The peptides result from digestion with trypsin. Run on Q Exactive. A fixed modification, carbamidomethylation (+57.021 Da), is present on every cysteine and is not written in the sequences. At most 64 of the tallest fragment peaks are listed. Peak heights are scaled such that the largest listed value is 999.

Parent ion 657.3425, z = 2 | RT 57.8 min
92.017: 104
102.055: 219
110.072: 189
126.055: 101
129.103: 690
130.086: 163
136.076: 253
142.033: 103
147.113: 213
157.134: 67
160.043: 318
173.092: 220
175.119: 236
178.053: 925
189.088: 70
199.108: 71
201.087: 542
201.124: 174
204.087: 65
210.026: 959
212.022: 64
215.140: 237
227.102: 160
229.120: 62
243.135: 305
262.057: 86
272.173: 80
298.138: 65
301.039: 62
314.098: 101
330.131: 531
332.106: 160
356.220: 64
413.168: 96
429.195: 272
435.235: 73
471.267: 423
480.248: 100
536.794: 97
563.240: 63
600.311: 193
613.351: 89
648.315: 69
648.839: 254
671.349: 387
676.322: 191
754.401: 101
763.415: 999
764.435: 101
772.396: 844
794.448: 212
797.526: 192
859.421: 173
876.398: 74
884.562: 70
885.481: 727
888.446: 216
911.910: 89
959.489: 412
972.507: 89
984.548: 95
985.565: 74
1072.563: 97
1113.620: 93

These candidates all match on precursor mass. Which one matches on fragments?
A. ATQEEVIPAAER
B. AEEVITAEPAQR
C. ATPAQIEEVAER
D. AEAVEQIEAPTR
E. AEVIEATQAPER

Option B, AEEVITAEPAQR. Ion types: b and y; matched: 2 for A, 10 for B, 2 for C, 2 for D and 4 for E.

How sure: 90%
Annotated peaks:
* 102.055 = imm(E)
* 173.092 = a2
* 175.119 = y1
* 201.087 = b2
* 298.138 = int AEP
* 330.131 = b3
* 429.195 = b4
* 471.267 = y4
* 600.311 = y5
* 671.349 = y6
* 772.396 = y7
* 885.481 = y8
* 984.548 = y9